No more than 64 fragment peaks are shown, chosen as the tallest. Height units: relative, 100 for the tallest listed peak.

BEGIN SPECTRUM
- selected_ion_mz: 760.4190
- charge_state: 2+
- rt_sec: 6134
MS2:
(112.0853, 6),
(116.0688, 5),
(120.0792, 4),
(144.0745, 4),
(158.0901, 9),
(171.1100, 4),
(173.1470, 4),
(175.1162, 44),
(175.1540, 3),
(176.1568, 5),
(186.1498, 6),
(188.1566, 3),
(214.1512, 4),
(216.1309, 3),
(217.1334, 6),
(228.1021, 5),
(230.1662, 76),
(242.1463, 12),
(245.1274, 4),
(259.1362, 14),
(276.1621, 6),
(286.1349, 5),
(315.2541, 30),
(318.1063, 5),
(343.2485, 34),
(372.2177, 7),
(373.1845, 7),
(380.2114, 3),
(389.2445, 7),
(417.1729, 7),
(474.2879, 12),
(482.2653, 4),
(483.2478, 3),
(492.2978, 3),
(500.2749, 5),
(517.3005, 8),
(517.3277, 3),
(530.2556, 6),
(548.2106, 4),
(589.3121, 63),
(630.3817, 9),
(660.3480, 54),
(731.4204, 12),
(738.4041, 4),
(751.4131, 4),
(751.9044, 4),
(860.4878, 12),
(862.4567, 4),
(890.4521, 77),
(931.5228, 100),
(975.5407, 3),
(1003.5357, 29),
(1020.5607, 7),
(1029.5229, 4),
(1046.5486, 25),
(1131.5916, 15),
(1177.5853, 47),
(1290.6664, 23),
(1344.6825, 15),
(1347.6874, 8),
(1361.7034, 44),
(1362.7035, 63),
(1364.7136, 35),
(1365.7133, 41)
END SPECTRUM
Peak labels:
ion	m/z
R-NH3 immonium	112.0853
y1-NH3	158.0901
int. AV	171.1100
y1	175.1162
int. LQ-CO	214.1512
int. ML-CO	217.1334
tag ion	230.1662
int. LQ	242.1463
int. ML	245.1274
y2-NH3	259.1362
y2	276.1621
int. DAV	286.1349
a1	315.2541
int. MDA	318.1063
b1	343.2485
y3-NH3	372.2177
int. MLQ	373.1845
y3	389.2445
int. MDAV	417.1729
b2	474.2879
y4-NH3	500.2749
y4	517.3005
b3	589.3121
y5	630.3817
b4	660.3480
p-H2O^2	751.4131
p-NH3^2	751.9044
y7	860.4878
a6	862.4567
b6	890.4521
y8	931.5228
a7	975.5407
b7	1003.5357
y9-NH3	1029.5229
y9	1046.5486
b8	1131.5916
y10	1177.5853
Peptide: (+229.16)-LMDAVMLQLTR
How sure: secure
Could also be: none in contention
Modifications: a TMT 6/10/11-plex tag on the N-terminus | Elemental formula: C63[13C]4H119N16[15N]O18S2 | Precursor error: -15.2 ppm | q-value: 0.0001 | Protein: Protein rogdi homolog (Rogdi, Q3TDK6) | Location: 145-155 | Residues whose order the peaks leave open: V5-M6

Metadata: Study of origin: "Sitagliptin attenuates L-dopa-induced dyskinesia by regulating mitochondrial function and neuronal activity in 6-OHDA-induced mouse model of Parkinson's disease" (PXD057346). Species of origin: Mus musculus. The sample: run type: fraction series; material: striatum; mixed conditions: vehicle + L-dopa and sitagliptin + L-dopa; fraction: fraction 01. Enzymatic digestion was performed using trypsin. The instrument was Orbitrap Exploris 240, and the fragmentation method was HCD.